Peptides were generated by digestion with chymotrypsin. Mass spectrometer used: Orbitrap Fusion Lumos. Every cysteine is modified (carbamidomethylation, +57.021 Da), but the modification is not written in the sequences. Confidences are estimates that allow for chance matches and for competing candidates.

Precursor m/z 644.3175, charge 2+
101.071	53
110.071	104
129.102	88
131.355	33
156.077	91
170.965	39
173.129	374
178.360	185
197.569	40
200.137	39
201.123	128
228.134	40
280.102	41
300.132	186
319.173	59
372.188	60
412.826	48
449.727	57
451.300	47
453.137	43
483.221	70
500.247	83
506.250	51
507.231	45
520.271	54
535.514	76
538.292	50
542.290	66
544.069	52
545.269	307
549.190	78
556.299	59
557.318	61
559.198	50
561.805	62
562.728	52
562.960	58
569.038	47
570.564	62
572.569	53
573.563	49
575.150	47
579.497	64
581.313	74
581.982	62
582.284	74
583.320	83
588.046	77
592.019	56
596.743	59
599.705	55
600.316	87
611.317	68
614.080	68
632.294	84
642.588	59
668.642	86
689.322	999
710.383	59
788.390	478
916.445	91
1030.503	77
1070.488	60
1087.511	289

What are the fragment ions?
101.071,imm(Q)
173.129,a2
200.137,QV-CO internal
201.123,b2
228.134,QV internal
300.132,GNQ internal
319.173,y3
372.188,b4
449.727,y9-H2O^2+
483.221,b5-NH3
500.247,b5
507.231,y10-NH3^2+
545.269,y5
582.284,b6-NH3
632.294,y6
689.322,y7
788.390,y8
916.445,y9
1030.503,y10
1070.488,y11-NH3
1087.511,y11

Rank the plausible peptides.
SIGNQVGSPESGR
Conf.: confident